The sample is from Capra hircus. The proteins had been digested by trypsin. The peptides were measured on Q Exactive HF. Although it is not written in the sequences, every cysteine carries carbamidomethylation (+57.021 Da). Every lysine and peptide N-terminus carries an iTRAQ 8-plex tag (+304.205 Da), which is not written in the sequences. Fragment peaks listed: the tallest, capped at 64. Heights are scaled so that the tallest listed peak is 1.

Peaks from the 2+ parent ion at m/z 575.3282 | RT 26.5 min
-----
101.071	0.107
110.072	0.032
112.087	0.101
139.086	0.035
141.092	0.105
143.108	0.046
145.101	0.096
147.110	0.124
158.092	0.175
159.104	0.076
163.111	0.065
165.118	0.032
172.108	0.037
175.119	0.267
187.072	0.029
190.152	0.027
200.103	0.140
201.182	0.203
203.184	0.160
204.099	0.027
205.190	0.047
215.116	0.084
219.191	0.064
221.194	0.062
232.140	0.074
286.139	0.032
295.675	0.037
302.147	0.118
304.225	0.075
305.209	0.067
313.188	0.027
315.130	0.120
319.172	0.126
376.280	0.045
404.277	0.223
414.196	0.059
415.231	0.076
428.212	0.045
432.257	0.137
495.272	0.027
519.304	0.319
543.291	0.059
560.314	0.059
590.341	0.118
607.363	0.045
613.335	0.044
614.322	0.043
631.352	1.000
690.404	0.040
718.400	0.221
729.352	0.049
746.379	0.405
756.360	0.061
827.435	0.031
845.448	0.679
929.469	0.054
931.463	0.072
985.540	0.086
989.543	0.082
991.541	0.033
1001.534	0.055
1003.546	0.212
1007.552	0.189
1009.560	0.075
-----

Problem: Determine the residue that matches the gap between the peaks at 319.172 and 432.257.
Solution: Observed difference: 113.085. Matching residue: leucine or isoleucine (L/I). Residue mass: 113.084.

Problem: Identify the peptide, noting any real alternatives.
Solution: VDAQLSGR (prob. 99%)

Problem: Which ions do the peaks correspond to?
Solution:
m/z 175.119: y1 +R
m/z 232.140: y2 +G
m/z 319.172: y3 +S
m/z 432.257: y4 +L
m/z 560.314: y5 +Q
m/z 631.352: y6 +A
m/z 746.379: y7 +D
m/z 404.277: b1 +V
m/z 519.304: b2 +D
m/z 590.341: b3 +A
m/z 718.400: b4 +Q
m/z 158.092: y1-NH3
m/z 215.116: y2-NH3
m/z 302.147: y3-NH3
m/z 415.231: y4-NH3
m/z 543.291: y5-NH3
m/z 613.335: y6-H2O
m/z 614.322: y6-NH3
m/z 729.352: y7-NH3
m/z 690.404: a4
m/z 172.108: int AQ-CO
m/z 187.072: int DA
m/z 200.103: int AQ
m/z 313.188: int AQL
m/z 315.130: int DAQ
m/z 428.212: int DAQL
m/z 101.071: imm(Q)
m/z 112.087: imm(R-NH3)